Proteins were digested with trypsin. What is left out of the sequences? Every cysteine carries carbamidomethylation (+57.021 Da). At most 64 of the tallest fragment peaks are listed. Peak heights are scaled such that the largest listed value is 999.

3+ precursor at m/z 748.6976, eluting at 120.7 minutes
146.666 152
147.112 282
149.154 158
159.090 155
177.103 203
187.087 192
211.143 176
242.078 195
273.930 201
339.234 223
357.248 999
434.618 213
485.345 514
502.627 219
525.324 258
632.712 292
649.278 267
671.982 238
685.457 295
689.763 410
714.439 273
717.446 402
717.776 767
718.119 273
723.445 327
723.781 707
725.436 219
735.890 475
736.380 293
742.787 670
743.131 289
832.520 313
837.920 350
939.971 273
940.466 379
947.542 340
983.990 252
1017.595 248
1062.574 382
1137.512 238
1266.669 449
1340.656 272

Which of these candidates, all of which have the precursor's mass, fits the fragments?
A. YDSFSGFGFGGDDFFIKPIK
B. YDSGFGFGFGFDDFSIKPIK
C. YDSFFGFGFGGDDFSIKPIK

YDSGFGFGFGFDDFSIKPIK (B). How many b and y ions match? 4 for A, 11 for B and 8 for C.

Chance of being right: 90%
Labelled peaks: 147.112 = y1, 357.248 = y3, 485.345 = y4, 685.457 = y6, 735.890 = y13²⁺, 832.520 = y7, 837.920 = y15²⁺, 939.971 = y17²⁺, 940.466 = y17²⁺ iso1, 947.542 = y8, 1062.574 = y9, 1266.669 = y11